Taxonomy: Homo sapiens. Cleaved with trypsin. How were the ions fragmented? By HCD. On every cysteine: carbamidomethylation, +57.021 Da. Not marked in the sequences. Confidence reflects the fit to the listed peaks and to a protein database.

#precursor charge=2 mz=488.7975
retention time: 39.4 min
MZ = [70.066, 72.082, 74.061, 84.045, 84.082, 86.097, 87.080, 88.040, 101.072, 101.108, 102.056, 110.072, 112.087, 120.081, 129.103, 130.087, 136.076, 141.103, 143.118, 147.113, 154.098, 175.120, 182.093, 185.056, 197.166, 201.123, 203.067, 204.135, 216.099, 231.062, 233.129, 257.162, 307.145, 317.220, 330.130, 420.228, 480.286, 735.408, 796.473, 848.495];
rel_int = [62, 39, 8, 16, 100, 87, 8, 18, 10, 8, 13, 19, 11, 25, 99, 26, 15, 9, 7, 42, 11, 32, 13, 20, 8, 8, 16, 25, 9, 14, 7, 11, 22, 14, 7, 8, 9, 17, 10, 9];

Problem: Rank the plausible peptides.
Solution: KLTTLLCK, almost certain

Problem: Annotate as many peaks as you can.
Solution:
  147.113 y1
  307.145 y2
  420.228 y3
  735.408 y6
  848.495 y7
  129.103 y1-H2O
  130.087 y1-NH3
  101.108 a1
  480.286 parent-NH3^2
  74.061 imm T
  84.082 imm K-NH3
  86.097 imm L/I

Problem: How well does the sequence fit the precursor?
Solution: Calculation gives m/z 488.7966, hence an error of +1.8 ppm.

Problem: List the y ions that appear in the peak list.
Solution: y1, y2, y3, y6 and y7.